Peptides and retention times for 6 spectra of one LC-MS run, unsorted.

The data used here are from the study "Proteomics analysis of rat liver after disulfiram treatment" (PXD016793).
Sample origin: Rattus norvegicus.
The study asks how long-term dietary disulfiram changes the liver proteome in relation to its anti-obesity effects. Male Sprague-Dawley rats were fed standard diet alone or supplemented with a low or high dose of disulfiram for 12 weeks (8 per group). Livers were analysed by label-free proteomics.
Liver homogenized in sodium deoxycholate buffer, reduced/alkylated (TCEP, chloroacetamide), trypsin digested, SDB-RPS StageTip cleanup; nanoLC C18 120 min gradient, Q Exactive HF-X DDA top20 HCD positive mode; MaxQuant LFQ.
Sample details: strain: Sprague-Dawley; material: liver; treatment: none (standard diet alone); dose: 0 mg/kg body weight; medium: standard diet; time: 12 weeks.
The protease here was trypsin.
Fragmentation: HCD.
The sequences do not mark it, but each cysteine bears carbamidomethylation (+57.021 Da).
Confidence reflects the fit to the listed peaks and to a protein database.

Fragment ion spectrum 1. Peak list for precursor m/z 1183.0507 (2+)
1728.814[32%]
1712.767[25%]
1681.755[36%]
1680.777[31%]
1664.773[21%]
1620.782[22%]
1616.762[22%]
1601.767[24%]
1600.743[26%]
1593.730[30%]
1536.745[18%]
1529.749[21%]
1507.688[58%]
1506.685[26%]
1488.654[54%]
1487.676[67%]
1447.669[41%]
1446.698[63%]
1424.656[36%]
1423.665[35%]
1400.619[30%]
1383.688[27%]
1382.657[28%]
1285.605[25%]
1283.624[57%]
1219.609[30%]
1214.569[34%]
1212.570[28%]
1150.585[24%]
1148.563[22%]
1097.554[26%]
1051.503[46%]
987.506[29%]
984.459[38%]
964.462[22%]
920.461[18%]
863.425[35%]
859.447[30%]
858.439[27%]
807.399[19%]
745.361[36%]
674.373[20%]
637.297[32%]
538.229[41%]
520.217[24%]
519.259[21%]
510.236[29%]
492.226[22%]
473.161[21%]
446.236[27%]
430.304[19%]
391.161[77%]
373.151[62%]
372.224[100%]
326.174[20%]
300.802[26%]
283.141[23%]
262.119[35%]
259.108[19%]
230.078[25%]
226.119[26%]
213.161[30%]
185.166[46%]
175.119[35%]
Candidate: EFNFVQLSDAYSTGSSLM[Oxidation]PQK [0.99]
Fragment annotation:
259.108 → b2-H2O
372.224 → y3
373.151 → b3-H2O
391.161 → b3
510.236 → a4
519.259 → y4
520.217 → b4-H2O
538.229 → b4
637.297 → b5
863.425 → y8
964.462 → y9
987.506 → y10-CH4SO
1051.503 → y10
1214.569 → y11
1285.605 → y12
1400.619 → y13
1423.665 → y14-CH4SO
1487.676 → y14
1536.745 → y15-CH4SO
1600.743 → y15
1728.814 → y16
Elution time: 127.5 minutes

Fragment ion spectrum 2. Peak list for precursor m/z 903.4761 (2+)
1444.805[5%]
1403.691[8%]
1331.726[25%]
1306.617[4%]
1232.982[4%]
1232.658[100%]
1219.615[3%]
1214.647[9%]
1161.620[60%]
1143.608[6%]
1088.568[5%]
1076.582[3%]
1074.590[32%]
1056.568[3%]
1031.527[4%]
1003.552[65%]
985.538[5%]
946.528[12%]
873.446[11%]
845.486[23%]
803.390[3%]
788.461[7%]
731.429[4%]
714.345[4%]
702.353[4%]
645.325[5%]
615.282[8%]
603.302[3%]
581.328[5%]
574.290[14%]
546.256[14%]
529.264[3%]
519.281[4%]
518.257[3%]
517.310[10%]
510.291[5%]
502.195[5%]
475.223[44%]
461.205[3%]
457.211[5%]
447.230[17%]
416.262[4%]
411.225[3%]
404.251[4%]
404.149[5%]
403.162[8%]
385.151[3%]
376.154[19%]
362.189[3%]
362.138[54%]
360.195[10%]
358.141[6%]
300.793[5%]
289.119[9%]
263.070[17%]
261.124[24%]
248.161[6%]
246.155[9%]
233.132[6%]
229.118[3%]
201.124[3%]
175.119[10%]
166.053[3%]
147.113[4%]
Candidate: VDM[Oxidation]LVASAGTGGTITGIAR [0.99]
Fragment annotation:
175.119 → y1
233.132 → int M[Oxidation]L-CO
246.155 → y2
261.124 → int M[Oxidation]L
263.070 → int DM[Oxidation]
360.195 → int M[Oxidation]LV
362.138 → b3
376.154 → int DM[Oxidation]L
411.225 → b4-CH4SO
416.262 → y4
447.230 → a4
457.211 → b4-H2O
475.223 → b4
510.291 → b5-CH4SO
517.310 → y5
574.290 → b5
581.328 → b6-CH4SO
645.325 → b6
714.345 → b7-H2O
788.461 → y8
803.390 → b8
845.486 → y9
946.528 → y10
985.538 → y11-H2O
1003.552 → y11
1056.568 → y12-H2O
1074.590 → y12
1143.608 → y13-H2O
1161.620 → y13
1214.647 → y14-H2O
1232.658 → y14
1331.726 → y15
1444.805 → y16
Elution time: 94.8 minutes

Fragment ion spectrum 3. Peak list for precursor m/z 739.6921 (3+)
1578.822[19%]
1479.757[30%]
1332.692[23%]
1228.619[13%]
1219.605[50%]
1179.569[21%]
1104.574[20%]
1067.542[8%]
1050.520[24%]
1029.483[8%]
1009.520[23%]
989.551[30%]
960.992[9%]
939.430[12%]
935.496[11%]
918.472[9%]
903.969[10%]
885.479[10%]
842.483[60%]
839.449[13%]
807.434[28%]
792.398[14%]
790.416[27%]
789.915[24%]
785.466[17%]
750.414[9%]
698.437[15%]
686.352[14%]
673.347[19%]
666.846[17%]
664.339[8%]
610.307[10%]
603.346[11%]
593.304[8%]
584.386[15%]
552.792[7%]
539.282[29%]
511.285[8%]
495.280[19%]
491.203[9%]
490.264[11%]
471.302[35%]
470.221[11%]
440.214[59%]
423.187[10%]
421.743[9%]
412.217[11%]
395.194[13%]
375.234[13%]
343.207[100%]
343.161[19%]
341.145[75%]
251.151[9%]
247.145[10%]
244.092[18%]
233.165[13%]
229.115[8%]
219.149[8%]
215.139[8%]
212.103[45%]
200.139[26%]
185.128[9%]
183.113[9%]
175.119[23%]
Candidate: LHDINAQM[Oxidation]VEDQGFLDSLR [0.99]
Fragment annotation:
175.119 → y1
251.151 → b2
375.234 → y3
470.221 → b8++
490.264 → y4
593.304 → b5
603.346 → y5
664.339 → b6
750.414 → y6
790.416 → y7-NH3
792.398 → b7
807.434 → y7
918.472 → y8-NH3
935.496 → y8
939.430 → b8
1050.520 → y9
1179.569 → y10
Probable co-eluting peptide: AKPNEVVFLDDFGSNLKPAR (3+, m/z 739.73): b2 200.139, y3 343.207, y4 471.302, y5 584.386, y7 785.466, y8 842.483, b8 885.479, y9 989.551, y10 1104.574, y11 1219.605, b11 1228.619, y12 1332.692, y13 1479.757, y14 1578.822
Elution time: 107.9 minutes

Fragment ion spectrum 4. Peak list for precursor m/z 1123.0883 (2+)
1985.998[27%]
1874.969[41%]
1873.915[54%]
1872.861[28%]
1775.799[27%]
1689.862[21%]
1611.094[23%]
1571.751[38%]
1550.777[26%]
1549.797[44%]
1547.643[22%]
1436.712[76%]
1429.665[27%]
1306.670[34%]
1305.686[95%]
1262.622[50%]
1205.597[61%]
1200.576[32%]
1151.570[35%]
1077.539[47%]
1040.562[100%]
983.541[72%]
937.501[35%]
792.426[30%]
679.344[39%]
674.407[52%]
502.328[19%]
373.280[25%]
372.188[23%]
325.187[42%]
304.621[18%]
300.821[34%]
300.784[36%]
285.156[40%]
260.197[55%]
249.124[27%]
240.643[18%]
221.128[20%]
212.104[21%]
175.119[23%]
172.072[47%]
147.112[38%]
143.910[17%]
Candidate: GNLSPNLLMHQGPPDTAELIK [0.99]
Fragment annotation:
147.112 → y1
172.072 → b2
212.104 → int PN
260.197 → y2
285.156 → b3
325.187 → int PNL
372.188 → b4
373.280 → y3
502.328 → y4
674.407 → y6
679.344 → b7-NH3
792.426 → b8-NH3
937.501 → y17++
983.541 → y9
1040.562 → y10
1077.539 → b10
1205.597 → b11
1262.622 → b12
1305.686 → y12
1436.712 → y13
1549.797 → y14
1571.751 → b15
1872.861 → b18
1985.998 → b19
Elution time: 114.9 minutes

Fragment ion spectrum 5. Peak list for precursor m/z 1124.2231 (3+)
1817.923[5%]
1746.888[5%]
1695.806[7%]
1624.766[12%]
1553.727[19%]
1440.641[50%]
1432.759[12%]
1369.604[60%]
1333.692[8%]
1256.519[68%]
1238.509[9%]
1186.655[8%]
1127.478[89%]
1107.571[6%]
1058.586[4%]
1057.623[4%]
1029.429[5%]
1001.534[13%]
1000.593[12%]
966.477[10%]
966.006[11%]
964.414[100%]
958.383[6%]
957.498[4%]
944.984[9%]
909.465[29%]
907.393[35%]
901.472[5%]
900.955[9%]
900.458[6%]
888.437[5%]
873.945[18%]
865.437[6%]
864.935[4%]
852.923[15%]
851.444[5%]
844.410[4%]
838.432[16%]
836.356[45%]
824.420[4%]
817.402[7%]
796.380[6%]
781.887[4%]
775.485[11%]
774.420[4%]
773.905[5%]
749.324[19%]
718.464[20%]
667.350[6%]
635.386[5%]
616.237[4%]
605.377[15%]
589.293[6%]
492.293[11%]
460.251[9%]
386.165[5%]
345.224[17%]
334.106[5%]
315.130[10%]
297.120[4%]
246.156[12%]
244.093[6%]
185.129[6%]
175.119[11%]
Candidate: ILGAHILGPGAGEM[Oxidation]VNEAALALEYGASCEDVAR [0.99]
Fragment annotation:
175.119 → y1
185.129 → int AL
244.093 → int NE
246.156 → y2
297.120 → int NEA-H2O
315.130 → int NEA
334.106 → int GEM[Oxidation]
345.224 → y3
386.165 → int NEAA
460.251 → y4
492.293 → b5
589.293 → y5
605.377 → b6
667.350 → b14++
718.464 → b7
749.324 → y6
773.905 → b16++
775.485 → b8
836.356 → y7
838.432 → b17++
864.935 → b18-H2O++
865.437 → b18-NH3++
873.945 → b18++
900.458 → b19-H2O++
900.955 → b19-NH3++
907.393 → y8
909.465 → b19++
957.498 → b20-NH3++
964.414 → y9
966.006 → b20++
1000.593 → b11
1057.623 → b12
1127.478 → y10
1186.655 → b13
1238.509 → y11-H2O
1256.519 → y11
1333.692 → b14
1369.604 → y12
1432.759 → b15
1440.641 → y13
1553.727 → y14
1624.766 → y15
1695.806 → y16
1746.888 → b18
1817.923 → b19
Elution time: 134.2 minutes

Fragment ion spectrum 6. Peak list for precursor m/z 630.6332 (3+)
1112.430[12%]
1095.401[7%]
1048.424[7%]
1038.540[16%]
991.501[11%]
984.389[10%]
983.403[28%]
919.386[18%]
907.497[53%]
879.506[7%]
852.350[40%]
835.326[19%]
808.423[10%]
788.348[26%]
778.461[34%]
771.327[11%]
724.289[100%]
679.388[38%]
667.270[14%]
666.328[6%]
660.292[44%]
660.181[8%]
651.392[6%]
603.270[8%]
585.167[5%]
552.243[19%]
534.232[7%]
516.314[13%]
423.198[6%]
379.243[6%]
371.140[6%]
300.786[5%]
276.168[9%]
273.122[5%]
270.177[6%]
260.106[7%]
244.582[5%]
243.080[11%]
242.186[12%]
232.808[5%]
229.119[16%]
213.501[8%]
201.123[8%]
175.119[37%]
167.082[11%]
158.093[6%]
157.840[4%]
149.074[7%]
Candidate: KIHGGSVVEMQGDEM[Oxidation]TR [0.99]
Fragment annotation:
158.093 → y1-NH3
175.119 → y1
201.123 → int VE-CO
229.119 → int VE
242.186 → b2
260.106 → int MQ
276.168 → y2
379.243 → b3
423.198 → y3
534.232 → y4-H2O
552.243 → y4
603.270 → y5-CH4SO
651.392 → a7
660.292 → y6-CH4SO
667.270 → y5
679.388 → b7
724.289 → y6
778.461 → b8
788.348 → y7-CH4SO
835.326 → y7-NH3
852.350 → y7
879.506 → a9
907.497 → b9
919.386 → y8-CH4SO
983.403 → y8
1038.540 → b10
1095.401 → y9-NH3
1112.430 → y9
Elution time: 42.1 minutes